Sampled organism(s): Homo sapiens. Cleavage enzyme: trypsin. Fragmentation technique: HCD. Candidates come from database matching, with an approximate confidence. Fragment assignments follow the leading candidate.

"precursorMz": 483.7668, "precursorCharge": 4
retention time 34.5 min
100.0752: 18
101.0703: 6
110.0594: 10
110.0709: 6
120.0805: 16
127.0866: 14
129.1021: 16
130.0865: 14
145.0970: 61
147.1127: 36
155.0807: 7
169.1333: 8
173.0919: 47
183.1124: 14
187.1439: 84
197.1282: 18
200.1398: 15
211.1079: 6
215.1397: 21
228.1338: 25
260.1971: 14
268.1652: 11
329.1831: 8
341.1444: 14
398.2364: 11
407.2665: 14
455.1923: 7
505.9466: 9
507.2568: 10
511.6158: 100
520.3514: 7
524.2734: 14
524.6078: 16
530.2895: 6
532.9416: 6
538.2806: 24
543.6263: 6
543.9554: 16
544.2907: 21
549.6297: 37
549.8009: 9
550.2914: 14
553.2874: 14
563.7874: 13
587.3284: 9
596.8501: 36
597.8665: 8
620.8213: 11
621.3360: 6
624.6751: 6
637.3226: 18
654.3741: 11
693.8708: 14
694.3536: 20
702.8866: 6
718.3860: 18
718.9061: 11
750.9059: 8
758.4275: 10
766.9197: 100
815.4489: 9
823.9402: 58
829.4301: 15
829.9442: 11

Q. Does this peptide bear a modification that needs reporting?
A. No, none.

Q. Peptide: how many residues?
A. 16 amino acid residues.

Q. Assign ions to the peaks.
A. {"147.1127": "y1 +K", "260.1971": "y2 +L", "407.2665": "y3 +F", "520.3514": "y4 +L", "596.8501": "y9++", "398.2364": "y9+++", "766.9197": "y12++ +PQD", "511.6158": "y12+++", "823.9402": "y13++ +N", "549.6297": "y13+++", "587.3284": "y14+++ +I", "173.0919": "b2 +AT", "129.1021": "y1-H2O", "130.0865": "y1-NH3", "155.0807": "b2-H2O", "268.1652": "b3-H2O", "145.0970": "a2", "187.1439": "internal TI-CO", "197.1282": "internal TI-H2O", "200.1398": "internal IN-CO", "215.1397": "internal TI", "228.1338": "internal IN", "329.1831": "internal TIN", "341.1444": "internal PQD", "101.0703": "imm. Q", "110.0709": "imm. H", "120.0805": "imm. F"}

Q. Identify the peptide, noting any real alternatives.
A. ATINPQDHRELHLFLK
Estimated confidence: 99%

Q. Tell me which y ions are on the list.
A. y1, y2, y3, y4, y9, y12, y13 and y14.

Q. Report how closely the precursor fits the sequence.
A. The theoretical value, m/z 483.7667, yields a relative error of +0.2 ppm.

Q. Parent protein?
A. AMP deaminase 3 (AMPD3, Q01432), residues 503 to 518.